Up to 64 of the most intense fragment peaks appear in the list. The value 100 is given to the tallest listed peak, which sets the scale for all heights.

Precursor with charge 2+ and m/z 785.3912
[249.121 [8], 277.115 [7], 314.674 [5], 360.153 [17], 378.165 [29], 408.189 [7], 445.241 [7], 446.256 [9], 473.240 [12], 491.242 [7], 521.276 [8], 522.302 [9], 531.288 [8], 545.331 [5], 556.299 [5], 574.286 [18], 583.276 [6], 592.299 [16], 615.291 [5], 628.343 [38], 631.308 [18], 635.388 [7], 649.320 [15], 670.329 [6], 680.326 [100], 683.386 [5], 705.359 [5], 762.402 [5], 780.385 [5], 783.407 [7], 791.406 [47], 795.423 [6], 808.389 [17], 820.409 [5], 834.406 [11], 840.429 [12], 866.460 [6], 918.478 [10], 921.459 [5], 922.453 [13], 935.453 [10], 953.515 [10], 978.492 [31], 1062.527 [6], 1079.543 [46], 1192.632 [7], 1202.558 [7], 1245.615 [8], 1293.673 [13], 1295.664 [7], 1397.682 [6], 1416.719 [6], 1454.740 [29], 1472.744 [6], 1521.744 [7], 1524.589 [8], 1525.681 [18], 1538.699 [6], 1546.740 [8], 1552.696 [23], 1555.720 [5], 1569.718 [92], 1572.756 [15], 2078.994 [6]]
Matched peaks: 583.276 [y5+]; 680.326 [y6+]; 808.389 [y7+]; 921.459 [y8+]; 978.492 [y9+]; 1079.543 [y10+]; 1192.632 [y11+]; 1293.673 [y12+]; 277.115 [b2+]; 378.165 [b3+]; 491.242 [b4+]; 592.299 [b5+]; 649.320 [b6+]; 762.402 [b7+]; 1062.527 [y10-NH3+]; 360.153 [b3-H2O+]; 473.240 [b4-H2O+]; 574.286 [b5-H2O+]; 631.308 [b6-H2O+]; 249.121 [a2+]
Proposed peptide: (+26)-SYTITGLQPGTDYK
ID confidence: 85%
Modified residues: an acetaldehyde adduct on the N-terminus | Monoisotopic mass: 1568.7722 Da | Matched intensity: 42% | Cleavages seen: 8 of 13 | From protein: Fibronectin (FN1, P02751) | Species: Homo sapiens | Measured neutral mass: 1568.768 Da

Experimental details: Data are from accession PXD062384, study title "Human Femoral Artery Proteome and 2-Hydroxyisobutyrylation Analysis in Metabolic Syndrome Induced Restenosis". Source species: Homo sapiens. Protease: trypsin. The measurements were made on timsTOF Pro. These are deconvoluted peaks, so an ion of higher charge, the precursor included, can appear at its 1+ m/z.